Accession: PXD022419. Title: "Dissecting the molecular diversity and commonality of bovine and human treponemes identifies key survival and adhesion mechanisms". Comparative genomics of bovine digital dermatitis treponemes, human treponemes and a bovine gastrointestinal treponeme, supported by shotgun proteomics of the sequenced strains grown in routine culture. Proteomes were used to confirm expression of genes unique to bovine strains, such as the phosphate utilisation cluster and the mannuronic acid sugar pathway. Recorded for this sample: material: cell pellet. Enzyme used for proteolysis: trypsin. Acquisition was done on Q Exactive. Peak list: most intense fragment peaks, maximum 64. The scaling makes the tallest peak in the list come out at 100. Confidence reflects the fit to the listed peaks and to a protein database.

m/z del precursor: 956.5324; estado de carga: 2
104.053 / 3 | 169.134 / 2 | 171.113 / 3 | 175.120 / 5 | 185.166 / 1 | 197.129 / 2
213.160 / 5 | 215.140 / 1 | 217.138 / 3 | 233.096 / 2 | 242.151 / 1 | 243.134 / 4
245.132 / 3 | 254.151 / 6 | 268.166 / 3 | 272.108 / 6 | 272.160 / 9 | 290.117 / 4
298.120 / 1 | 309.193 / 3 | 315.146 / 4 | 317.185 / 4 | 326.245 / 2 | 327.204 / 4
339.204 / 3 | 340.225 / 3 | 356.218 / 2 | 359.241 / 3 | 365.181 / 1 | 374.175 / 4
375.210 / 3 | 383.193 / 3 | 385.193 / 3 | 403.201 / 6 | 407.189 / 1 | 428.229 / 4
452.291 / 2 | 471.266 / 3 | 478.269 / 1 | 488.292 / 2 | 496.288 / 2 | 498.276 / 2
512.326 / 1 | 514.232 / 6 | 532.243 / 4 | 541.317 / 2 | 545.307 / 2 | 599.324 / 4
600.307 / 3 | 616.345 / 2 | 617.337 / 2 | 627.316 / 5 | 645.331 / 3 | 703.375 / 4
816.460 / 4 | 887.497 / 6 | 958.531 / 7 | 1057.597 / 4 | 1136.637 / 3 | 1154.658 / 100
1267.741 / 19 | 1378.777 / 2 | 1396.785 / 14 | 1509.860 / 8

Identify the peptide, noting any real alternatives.
IGTMIELPVAALSAGEIAR - 99%

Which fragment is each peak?
y1 +R	175.120
y3 +IA	359.241
y5 +GE	545.307
y6 +A	616.345
y7 +S	703.375
y8 +L	816.460
y9 +A	887.497
y10 +A	958.531
y11 +V	1057.597
y12 +P	1154.658
y13 +L	1267.741
y14 +E	1396.785
y15 +I	1509.860
b2 +IG	171.113
b3 +T	272.160
b4 +M	403.201
b6 +IE	645.331
y6-17	599.324
y12-18	1136.637
y14-18	1378.777
b3-18	254.151
b4-18	385.193
b5-18	498.276
b6-18	627.316
a4	375.210
a6	617.337
int. PV-28	169.134
int. PV	197.129
int. IE-28	215.140
int. MI-28	217.138
int. TM	233.096
int. VAA	242.151
int. IE	243.134
int. MI	245.132
int. PVA	268.166
int. GTM-18	272.108
int. GTM	290.117
int. PVAA	339.204
int. IEL	356.218
int. MIE	374.175
int. PVAAL	452.291
immonium M	104.053

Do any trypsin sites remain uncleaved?
None were missed.

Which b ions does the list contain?
b2, b3, b4 and b6.

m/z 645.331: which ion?
m/z 645.331 = b6; the first 6 residues (IGTMIE), charge 1+.